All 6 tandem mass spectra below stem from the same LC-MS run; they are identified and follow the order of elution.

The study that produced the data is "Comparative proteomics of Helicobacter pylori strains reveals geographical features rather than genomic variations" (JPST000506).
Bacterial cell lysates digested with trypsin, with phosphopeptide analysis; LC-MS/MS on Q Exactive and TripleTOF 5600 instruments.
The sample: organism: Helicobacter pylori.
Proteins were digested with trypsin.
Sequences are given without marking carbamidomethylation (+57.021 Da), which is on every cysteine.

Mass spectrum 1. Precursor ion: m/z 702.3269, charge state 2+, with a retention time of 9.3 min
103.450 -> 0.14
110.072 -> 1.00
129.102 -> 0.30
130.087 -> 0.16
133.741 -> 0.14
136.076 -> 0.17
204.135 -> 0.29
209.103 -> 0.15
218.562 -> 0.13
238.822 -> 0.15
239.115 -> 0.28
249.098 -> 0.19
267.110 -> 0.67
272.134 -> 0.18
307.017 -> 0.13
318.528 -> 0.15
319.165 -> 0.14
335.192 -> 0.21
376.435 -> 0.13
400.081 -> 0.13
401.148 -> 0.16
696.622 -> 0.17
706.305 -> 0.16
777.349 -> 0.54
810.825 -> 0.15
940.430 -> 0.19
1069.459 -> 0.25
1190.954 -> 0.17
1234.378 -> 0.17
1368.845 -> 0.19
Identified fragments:
- 335.192: y3
- 272.134: b2
- 706.305: b6
- 777.349: b7
- 940.430: b8
- 1069.459: b9
- 129.102: y1-18
- 130.087: y1-17
- 136.076: Y immonium
Best match: RDEAYAAYESTK (probable, 90%)
PTMs: none | Share of listed intensity explained: 31% | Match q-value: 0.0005 | Source protein: 36 kDa antigen (HP_1488, P94851) | Protein's organism: Helicobacter pylori

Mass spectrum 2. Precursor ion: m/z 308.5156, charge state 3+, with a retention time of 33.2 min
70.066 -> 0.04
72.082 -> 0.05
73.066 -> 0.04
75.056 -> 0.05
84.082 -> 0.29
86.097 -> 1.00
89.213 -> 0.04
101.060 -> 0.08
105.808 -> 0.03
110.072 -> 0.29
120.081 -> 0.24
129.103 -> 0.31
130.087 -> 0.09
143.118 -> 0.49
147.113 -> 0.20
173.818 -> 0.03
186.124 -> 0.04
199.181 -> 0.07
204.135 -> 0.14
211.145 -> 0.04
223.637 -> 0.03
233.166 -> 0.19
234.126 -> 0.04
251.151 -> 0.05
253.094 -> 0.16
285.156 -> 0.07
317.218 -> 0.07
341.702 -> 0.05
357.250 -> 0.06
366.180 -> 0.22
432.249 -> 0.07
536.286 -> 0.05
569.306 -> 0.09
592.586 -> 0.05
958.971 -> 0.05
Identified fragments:
- 147.113: y1
- 204.135: y2
- 317.218: y3
- 432.249: y4
- 569.306: y5
- 285.156: y5(2+)
- 341.702: y6(2+)
- 129.103: y1-18
- 130.087: y1-17
- 186.124: y2-18
- 251.151: int. LH
- 253.094: int. HD
- 366.180: int. LHD
- 84.082: K-17 immonium
- 86.097: L/I immonium
- 110.072: H immonium
Best match: AGILHDIGK (confident, 99%)
PTMs: none | Share of listed intensity explained: 65% | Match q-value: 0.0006 | Source protein: Ribonuclease Y (rny, O25455) | Protein's organism: Helicobacter pylori

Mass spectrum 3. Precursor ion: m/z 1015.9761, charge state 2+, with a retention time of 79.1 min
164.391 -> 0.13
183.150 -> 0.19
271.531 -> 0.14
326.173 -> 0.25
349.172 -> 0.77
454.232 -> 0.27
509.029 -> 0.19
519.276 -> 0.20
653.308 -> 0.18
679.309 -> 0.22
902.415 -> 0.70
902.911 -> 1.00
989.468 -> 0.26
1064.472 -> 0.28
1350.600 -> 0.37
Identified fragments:
- 349.172: y3
- 519.276: y5
- 679.309: y6
- 1064.472: y9
- 1350.600: y12
- 902.415: y16(2+)
- 326.173: int. PLD
- 454.232: int. PLDQ
- 902.911: y16(2+)+i
Best match: INPLDQNTAEQQCGISDK (probable, 90%)
PTMs: only the fixed ones | Share of listed intensity explained: 79% | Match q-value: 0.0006

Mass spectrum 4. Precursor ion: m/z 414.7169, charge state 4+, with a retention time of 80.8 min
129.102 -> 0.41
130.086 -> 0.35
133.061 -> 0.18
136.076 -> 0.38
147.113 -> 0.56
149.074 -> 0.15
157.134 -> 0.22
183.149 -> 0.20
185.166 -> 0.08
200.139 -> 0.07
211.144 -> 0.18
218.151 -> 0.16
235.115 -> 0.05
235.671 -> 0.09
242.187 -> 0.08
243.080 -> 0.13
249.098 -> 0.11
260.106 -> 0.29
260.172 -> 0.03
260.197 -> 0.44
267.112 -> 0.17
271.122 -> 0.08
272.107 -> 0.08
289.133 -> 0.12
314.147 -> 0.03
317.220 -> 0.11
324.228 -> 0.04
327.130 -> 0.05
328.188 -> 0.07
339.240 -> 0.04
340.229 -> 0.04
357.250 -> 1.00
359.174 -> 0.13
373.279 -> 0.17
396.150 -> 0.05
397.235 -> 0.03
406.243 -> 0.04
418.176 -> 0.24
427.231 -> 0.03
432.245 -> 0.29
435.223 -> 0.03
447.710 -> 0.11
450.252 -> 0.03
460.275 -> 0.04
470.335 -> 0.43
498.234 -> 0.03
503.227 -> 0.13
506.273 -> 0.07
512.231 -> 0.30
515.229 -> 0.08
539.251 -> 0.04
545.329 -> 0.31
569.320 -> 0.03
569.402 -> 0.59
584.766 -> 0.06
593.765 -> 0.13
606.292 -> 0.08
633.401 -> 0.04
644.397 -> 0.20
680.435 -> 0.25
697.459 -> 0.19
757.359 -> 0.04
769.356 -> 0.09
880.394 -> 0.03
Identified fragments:
- 147.113: y1
- 260.197: y2
- 373.279: y3
- 470.335: y4
- 235.671: y4(2+)
- 633.401: y5
- 450.252: y7(2+)
- 289.133: b2
- 418.176: b3
- 515.229: b4
- 757.359: b6
- 447.710: b7(2+)
- 512.231: b8(2+)
- 593.765: b9(2+)
- 129.102: y1-18
- 130.086: y1-17
- 242.187: y2-18
- 271.122: b2-18
- 272.107: b2-17
- 503.227: b8-18(2+)
- 324.228: int. PLL
- 396.150: int. EHE
- 606.292: int. PLEHE
- 769.356: int. PLEHEY
- 136.076: Y immonium
Best match: CKEPLEHEYPLLK (confident, 99%)
PTMs: only the fixed ones | Share of listed intensity explained: 44% | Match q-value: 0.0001

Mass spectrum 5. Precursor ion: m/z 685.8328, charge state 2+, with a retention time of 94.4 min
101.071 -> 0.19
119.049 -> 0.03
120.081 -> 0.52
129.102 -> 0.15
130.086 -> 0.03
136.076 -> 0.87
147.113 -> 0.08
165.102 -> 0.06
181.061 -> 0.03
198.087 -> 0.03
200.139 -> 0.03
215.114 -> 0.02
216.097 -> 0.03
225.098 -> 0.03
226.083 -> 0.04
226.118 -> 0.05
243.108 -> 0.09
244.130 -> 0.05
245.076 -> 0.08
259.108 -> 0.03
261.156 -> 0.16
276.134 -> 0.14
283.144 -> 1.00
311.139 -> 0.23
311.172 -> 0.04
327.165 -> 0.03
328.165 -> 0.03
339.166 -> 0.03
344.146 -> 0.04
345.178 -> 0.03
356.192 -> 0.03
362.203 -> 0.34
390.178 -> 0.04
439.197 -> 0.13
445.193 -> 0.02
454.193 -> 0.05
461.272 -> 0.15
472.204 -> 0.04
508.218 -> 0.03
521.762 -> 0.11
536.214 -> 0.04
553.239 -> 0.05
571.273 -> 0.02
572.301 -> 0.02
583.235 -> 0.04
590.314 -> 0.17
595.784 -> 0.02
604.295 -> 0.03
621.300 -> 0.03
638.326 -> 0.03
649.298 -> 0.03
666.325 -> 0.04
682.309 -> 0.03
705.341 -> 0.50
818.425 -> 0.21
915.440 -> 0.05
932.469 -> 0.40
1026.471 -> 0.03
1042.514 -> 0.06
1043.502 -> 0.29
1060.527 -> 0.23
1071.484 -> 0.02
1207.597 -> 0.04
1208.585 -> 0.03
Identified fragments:
- 147.113: y1
- 261.156: y2
- 362.203: y3
- 461.272: y4
- 590.314: y5
- 705.341: y6
- 818.425: y7
- 932.469: y8
- 1060.527: y9
- 1207.597: y10
- 604.295: y10(2+)
- 311.139: b2
- 439.197: b3
- 553.239: b4
- 666.325: b5
- 129.102: y1-18
- 130.086: y1-17
- 244.130: y2-17
- 345.178: y3-17
- 572.301: y5-18
- 915.440: y8-17
- 1042.514: y9-18
- 1043.502: y9-17
- 521.762: y9-18(2+)
- 595.784: y10-17(2+)
- 536.214: b4-17
- 649.298: b5-17
- 283.144: a2
- 638.326: a5
- 198.087: int. TN-18
- 215.114: int. QN-28
- 216.097: int. TN
- 243.108: int. QN
- 245.076: int. DE
- 276.134: int. FQ
- 344.146: int. DEV
- 356.192: int. QNI
- 390.178: int. FQN
- 445.193: int. DEVT
- 472.204: int. NIDE
- 101.071: Q immonium
- 120.081: F immonium
- 136.076: Y immonium
Best match: YFQNIDEVTNK (confident, 99%)
PTMs: none | Share of listed intensity explained: 90% | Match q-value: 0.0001

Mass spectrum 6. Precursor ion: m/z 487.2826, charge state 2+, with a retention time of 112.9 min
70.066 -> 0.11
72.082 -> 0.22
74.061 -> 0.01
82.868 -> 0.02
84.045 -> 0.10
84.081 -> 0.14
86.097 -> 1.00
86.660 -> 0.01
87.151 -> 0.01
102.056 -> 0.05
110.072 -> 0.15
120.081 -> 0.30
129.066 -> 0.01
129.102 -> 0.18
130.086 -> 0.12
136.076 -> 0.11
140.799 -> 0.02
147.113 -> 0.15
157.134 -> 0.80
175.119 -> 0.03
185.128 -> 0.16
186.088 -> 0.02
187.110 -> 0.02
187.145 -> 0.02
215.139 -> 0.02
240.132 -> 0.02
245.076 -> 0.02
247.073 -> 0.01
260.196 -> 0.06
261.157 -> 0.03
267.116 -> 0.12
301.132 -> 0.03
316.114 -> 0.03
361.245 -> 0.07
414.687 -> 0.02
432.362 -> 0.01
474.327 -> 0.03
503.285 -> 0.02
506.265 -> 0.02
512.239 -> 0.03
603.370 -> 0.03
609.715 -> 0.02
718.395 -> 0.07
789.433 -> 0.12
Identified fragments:
- 147.113: y1
- 260.196: y2
- 361.245: y3
- 474.327: y4
- 603.370: y5
- 718.395: y6
- 789.433: y7
- 185.128: b2
- 129.102: y1-18
- 130.086: y1-17
- 157.134: a2
- 187.145: int. IT-28
- 215.139: int. IT
- 245.076: int. DE
- 316.114: int. ADE
- 74.061: T immonium
- 84.045: E-18 immonium
- 84.081: K-17 immonium
- 86.097: L/I immonium
- 102.056: E immonium
Best match: ALADEITLK (confident, 99%)
PTMs: none | Share of listed intensity explained: 70% | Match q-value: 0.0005 | Source protein: Protein RecA (recA, P42445) | Protein's organism: Helicobacter pylori